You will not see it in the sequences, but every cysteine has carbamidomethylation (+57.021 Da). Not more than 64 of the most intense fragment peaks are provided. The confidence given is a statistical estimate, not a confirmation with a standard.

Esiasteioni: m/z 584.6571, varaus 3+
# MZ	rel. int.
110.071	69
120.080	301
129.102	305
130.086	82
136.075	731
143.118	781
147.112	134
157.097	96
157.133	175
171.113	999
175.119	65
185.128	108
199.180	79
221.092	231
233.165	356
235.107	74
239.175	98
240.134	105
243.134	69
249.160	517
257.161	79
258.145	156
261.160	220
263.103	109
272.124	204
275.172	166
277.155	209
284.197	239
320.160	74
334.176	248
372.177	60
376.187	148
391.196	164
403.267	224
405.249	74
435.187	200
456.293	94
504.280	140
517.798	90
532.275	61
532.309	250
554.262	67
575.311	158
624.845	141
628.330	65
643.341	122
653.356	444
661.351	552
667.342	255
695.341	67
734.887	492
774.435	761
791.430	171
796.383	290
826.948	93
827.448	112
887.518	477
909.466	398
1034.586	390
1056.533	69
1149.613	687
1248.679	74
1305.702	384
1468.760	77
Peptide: VALYGVDFLIEEKQK
Posterior probability: 0.99
Mods: none; Theoretical neutral mass: 1750.9505 Da; Mass error: -0.6 ppm; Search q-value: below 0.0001; Observed mass: 1750.949 Da
Assigned peaks: 147.112 (y1), 275.172 (y2), 403.267 (y3), 532.309 (y4), 661.351 (y5), 774.435 (y6), 887.518 (y7), 1034.586 (y8), 517.798 (y8^2), 1149.613 (y9), 575.311 (y9^2), 1248.679 (y10), 624.845 (y10^2), 1305.702 (y11), 653.356 (y11^2), 1468.760 (y12), 734.887 (y12^2), 791.430 (y13^2), 826.948 (y14^2), 171.113 (b2), 284.197 (b3), 504.280 (b5), 129.102 (y1-H2O), 130.086 (y1-NH3), 257.161 (y2-H2O), 258.145 (y2-NH3), 643.341 (y5-H2O), 143.118 (a2), 157.097 (internal-GV), 157.133 (internal-AL-CO), 185.128 (internal-AL), 221.092 (internal-YG), 235.107 (internal-DF-CO), 243.134 (internal-IE), 249.160 (internal-LY-CO), 263.103 (internal-DF), 272.124 (internal-GVD), 277.155 (internal-LY), 320.160 (internal-YGV), 334.176 (internal-LYG), 372.177 (internal-IEE), 376.187 (internal-DFL), 435.187 (internal-YGVD), 120.080 (imm(F)), 136.075 (imm(Y)), 827.448 (y14^2+i)
Probable co-eluting peptide: LFLEYISER, 2+, precursor 585.31. Ions: 175.119 (y1), 261.160 (b2), 391.196 (y3), 667.342 (y5), 796.383 (y6), 909.466 (y7), 1056.533 (y8)

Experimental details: Species: Prevotella intermedia ATCC 25611 = DSM 20706. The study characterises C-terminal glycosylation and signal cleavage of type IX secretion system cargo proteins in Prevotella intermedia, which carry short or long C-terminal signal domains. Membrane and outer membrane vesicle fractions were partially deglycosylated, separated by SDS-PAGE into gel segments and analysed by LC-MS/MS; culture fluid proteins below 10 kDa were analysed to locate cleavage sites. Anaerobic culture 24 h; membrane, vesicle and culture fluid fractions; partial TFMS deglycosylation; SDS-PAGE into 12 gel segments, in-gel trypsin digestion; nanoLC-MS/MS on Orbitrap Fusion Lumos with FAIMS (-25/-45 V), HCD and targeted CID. Conditions of this sample: strain: ATCC 25611; medium: brain-heart infusion and tryptic soy broth with hemin, vitamin K and cysteine; time: 24 h growth. The protease used was trypsin. Acquisition instrument: Orbitrap Fusion Lumos.